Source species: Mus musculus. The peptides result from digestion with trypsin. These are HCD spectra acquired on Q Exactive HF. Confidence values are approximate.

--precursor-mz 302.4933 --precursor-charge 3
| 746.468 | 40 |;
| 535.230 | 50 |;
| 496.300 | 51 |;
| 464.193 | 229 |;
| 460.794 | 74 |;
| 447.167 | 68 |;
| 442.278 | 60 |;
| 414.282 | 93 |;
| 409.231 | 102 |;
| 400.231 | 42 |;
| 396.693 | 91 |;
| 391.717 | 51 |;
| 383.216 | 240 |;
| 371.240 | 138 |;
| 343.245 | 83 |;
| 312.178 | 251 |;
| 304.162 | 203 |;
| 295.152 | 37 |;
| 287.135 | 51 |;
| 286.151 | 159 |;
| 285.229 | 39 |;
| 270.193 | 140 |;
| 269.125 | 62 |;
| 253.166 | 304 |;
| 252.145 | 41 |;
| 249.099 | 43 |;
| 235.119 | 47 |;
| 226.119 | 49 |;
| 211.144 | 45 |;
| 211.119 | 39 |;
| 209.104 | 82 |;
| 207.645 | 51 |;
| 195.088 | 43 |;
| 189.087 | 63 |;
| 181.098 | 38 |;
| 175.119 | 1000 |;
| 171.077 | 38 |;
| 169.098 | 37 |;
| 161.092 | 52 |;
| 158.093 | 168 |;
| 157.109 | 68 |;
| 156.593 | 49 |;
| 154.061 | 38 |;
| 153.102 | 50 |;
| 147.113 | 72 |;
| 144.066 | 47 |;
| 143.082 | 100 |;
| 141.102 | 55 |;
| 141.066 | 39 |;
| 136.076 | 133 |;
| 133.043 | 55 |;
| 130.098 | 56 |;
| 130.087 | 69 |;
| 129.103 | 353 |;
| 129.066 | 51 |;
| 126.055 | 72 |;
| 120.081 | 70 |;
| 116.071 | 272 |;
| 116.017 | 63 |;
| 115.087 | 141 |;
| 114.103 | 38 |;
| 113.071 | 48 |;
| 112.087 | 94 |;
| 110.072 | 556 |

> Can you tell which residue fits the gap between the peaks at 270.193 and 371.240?
The two peaks differ by 101.047; this matches threonine (T), residue mass 101.048.

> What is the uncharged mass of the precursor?
Evaluating 3 × (m/z − 1.00728) gives 904.458 Da.

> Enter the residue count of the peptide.
Residues: 7.

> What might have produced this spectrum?
1) LRTAC(+57.02)ER (firm)

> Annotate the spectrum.
112.09 -> immonium R-NH3; 133.04 -> immonium C(cam); 157.11 -> y1-H2O; 158.09 -> y1-NH3; 175.12 -> y1; 253.17 -> b2-NH3; 270.19 -> b2; 286.15 -> y2-H2O; 287.14 -> y2-NH3; 304.16 -> y2; 343.25 -> a3; 371.24 -> b3; 396.69 -> y6++; 414.28 -> a4; 442.28 -> b4; 447.17 -> y3-NH3; 464.19 -> y3; 535.23 -> y4

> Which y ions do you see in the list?
y1, y2, y3, y4 and y6.

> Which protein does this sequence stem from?
Heat shock 70 kDa protein 1-like (Hspa1l, P16627), residues 265 to 271; the same sequence is also encoded elsewhere (other genes: 10).